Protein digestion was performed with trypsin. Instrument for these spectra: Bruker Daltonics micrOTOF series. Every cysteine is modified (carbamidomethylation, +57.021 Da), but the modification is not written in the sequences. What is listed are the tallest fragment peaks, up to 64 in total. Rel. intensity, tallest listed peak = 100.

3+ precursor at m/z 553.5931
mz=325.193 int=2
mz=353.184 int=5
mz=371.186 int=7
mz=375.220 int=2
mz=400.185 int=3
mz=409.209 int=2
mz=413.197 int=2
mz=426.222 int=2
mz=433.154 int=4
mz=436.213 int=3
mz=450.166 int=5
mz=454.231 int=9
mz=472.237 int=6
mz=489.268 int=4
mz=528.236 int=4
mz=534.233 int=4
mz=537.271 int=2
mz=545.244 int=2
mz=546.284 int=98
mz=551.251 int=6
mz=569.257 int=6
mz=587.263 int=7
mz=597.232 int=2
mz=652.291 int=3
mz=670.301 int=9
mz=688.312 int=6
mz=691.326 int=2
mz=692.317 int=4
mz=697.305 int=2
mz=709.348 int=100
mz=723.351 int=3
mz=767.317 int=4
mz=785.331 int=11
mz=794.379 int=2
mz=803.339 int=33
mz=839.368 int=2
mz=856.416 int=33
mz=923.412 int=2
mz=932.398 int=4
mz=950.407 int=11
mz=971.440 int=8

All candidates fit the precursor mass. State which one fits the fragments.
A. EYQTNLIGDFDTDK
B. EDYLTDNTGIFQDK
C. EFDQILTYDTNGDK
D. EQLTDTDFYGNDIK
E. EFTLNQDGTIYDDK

Candidate D: EQLTDTDFYGNDIK.

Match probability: 0.99
Peaks accounted for: 353.184 = b3-H2O | 371.186 = b3 | 375.220 = y3 | 433.154 = TDTD internal | 454.231 = b4-H2O | 472.237 = b4 | 489.268 = y4 | 528.236 = y9-NH3²⁺ | 546.284 = y5 | 569.257 = b5-H2O | 587.263 = b5 | 670.301 = b6-H2O | 688.312 = b6 | 692.317 = y6-NH3 | 709.348 = y6 | 785.331 = b7-H2O | 803.339 = b7 | 856.416 = y7 | 932.398 = b8-H2O | 950.407 = b8 | 971.440 = y8